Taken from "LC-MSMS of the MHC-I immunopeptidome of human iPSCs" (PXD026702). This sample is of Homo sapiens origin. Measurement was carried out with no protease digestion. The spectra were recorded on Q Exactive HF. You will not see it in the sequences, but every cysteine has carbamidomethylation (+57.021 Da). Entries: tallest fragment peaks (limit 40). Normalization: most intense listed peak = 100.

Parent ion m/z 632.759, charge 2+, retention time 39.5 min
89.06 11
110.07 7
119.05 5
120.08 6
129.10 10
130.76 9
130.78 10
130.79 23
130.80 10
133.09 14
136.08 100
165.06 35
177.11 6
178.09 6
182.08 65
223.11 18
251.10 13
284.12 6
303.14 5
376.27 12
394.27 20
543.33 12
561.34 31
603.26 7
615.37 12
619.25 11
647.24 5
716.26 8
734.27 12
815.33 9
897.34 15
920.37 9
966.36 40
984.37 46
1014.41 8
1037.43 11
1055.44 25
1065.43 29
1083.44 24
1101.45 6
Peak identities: 136.08 = immonium Y | 182.08 = y1 | 984.37 = b9 | 966.36 = b9-H2O | 1065.43 = b10-H2O | 1055.44 = a10 | 1083.44 = b10 | 223.11 = a2 | 897.34 = b8 | 251.10 = b2 | 619.25 = b6 | 1014.41 = y9 | 110.07 = immonium H | 1101.45 = y10
Top hit: YSSSGHYDSVY
How sure: very strong
Alternatives: n/a
Modified residues: none | Chemical formula: C56H73N13O21 | Monoisotopic mass: 1263.5044 Da | Cleavages seen: 6 of 10 | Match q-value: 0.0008 | Species: Homo sapiens | Precursor neutral mass: 1263.503 Da